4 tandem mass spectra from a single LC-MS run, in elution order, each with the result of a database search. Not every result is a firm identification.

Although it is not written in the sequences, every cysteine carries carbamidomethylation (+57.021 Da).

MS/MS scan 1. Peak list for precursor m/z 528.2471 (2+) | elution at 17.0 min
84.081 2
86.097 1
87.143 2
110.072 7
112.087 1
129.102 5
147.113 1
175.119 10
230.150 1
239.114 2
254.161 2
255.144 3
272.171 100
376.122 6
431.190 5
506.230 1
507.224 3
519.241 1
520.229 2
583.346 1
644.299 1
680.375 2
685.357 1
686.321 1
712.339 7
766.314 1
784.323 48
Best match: HTDPVPDPR + a sodium ion in place of a proton (+21.982 Da) (site open)
Posterior probability: 0.90
Measured neutral mass: 1054.480 Da
What each peak is: 110.07 Imm-H, 112.09 Imm-R-NH3, 175.12 y_1+, 239.11 b_2+, 254.16 y_2-H2O+, 255.14 y_2-NH3+, 272.17 y_2+, 376.12 b_3+, 431.19 int(D[Cation:Na]PVP), 519.24 precursor-H2O++, 680.38 y_6+, 766.31 b_7-H2O+, 784.32 b_7+

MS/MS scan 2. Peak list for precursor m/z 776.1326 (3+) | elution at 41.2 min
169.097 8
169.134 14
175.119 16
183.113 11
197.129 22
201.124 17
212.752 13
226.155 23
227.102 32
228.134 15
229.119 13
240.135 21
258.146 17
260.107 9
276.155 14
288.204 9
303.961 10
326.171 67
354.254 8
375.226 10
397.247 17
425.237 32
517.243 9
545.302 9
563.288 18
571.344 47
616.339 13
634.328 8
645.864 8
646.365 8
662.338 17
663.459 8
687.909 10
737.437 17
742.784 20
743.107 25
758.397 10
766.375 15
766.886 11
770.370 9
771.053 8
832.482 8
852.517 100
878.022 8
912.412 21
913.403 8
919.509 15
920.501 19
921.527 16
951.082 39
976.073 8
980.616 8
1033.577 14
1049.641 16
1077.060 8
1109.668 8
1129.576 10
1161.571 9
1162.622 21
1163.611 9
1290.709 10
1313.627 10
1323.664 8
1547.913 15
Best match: VPEVPKKPVIEEKPAIPVVEK at M+1
Posterior probability: 0.99
Bonds covered: 10 of 20
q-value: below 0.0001
Protein match: Titin (Ttn, A2ASS6)
Measured neutral mass: 2325.376 Da (M+1 peak)
Residues whose order the peaks leave open: V1-P2, P5-K7, P8-E11, P14-I16, P17-V18, E20-K21
What each peak is: 169.10 int(PA), 169.13 a_2+, 197.13 b_2+, 201.12 int(EV-CO), 226.16 int(PK), 227.10 int(PE), 229.12 int(EV), 258.15 y_2-H2O+, 276.16 y_2+, 326.17 b_3+, 375.23 y_3+, 397.25 a_4+, 425.24 b_4+, 571.34 y_5+, 663.46 int(PKKPVI), 737.44 b_13++, 852.52 y_8+, 878.02 b_16++, 951.08 y_17++, 976.07 b_18++, 980.62 y_9+, 1109.67 y_10+, 1547.91 y_14+

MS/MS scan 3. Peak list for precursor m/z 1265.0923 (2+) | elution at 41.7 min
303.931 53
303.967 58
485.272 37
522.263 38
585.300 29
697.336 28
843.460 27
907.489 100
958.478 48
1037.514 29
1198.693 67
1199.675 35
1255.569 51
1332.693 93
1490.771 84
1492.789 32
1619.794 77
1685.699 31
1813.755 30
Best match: LGKADETKDEQFEQCVQNFNK at M+1
Posterior probability: 0.60
Measured neutral mass: 2528.170 Da (M+1 peak)
What each peak is: 485.27 b_5+, 522.26 y_4+, 697.34 b_7-H2O+, 843.46 b_8+, 958.48 b_9+, 1255.57 precursor-H2O++, 1685.70 y_13+

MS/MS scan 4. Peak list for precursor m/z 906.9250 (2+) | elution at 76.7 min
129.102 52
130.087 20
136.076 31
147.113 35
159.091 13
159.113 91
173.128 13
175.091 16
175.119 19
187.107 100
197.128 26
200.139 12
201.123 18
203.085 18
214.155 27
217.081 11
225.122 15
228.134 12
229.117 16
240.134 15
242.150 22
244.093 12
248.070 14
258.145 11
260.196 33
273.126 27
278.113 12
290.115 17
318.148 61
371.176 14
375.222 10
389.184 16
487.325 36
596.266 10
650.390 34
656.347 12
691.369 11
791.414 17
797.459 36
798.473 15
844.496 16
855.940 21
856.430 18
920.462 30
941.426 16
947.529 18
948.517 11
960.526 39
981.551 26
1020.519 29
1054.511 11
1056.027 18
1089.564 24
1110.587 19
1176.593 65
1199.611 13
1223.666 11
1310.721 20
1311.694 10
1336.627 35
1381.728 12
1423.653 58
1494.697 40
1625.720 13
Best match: SVMASCSEYFYNILK at M+1
Posterior probability: 0.99
Bonds covered: 12 of 14
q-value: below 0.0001
Protein match: Kelch-like protein 31 (Klhl31, Q8BWA5)
Measured neutral mass: 1811.835 Da (M+1 peak)
Residues whose order the peaks leave open: S1-V2, N12-I13
What each peak is: 129.10 y_1-H2O+, 130.09 y_1-NH3+, 136.08 Imm-Y, 147.11 y_1+, 159.11 a_2+, 175.09 int(MA-CO), 187.11 b_2+, 200.14 int(NI-CO), 203.09 int(MA), 217.08 int(SE), 228.13 int(NI), 248.07 int(SC), 260.20 y_2+, 278.11 int(YN), 290.12 int(MAS), 318.15 b_3+, 371.18 b_4-H2O+, 389.18 b_4+, 487.33 y_4+, 650.39 y_5+, 797.46 y_6+, 960.53 y_7+, 1089.56 y_8+, 1176.59 y_9+, 1336.63 y_10+, 1423.65 y_11+, 1494.70 y_12+, 1625.72 y_13+

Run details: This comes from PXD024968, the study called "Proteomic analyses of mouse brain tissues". The specimen is from Mus musculus. The peptides come from proteins digested with trypsin. Tandem mass spectra were obtained on Q Exactive HF by means of HCD fragmentation.